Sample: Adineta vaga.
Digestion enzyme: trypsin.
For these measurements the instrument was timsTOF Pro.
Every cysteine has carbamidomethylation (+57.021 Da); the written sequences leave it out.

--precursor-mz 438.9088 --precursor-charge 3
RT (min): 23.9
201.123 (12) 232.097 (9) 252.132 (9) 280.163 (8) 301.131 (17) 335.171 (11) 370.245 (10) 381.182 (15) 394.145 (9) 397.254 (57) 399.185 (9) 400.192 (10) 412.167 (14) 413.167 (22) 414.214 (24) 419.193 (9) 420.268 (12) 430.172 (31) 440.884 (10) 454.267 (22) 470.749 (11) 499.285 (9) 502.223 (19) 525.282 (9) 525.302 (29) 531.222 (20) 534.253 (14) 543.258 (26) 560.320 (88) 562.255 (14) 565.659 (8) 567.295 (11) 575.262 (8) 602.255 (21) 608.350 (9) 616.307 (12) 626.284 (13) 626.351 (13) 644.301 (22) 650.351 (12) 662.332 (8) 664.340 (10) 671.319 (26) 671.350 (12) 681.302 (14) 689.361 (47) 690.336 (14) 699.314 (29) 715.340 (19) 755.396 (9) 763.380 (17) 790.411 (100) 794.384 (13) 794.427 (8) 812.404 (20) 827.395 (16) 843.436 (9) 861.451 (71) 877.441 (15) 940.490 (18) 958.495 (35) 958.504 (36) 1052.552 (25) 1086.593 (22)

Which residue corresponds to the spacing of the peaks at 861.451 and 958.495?
The observed gap, 97.044, agrees with the residue mass of proline (P), 97.053.

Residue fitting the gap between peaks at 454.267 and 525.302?
Spacing 71.035 -> alanine (A), residue mass 71.037.

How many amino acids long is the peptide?
Residues: 11.

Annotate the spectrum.
790.411	y6
560.320	y4
861.451	y7
397.254	y3
689.361	y5
958.495	y8
430.172	int. EYH
525.302	b5
699.314	int. PATEYH
543.258	int. EYHL
414.214	int. YHL
454.267	b4
1086.593	y9
531.222	int. TEYH
940.490	y8-H2O
301.131	int. YH
626.351	b6
671.350	y5-H2O
201.123	a2
470.749	y8-H2O²⁺
843.436	y7-H2O
755.396	b7
399.185	int. PATE

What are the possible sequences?
DLKPATEYHLK - high

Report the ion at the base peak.
The peak at m/z 790.411 comes from y6, that is, the last 6 residues (TEYHLK), charge 1+.

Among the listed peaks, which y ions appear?
y3, y4, y5, y6, y7, y8 and y9.

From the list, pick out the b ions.
b4, b5, b6 and b7.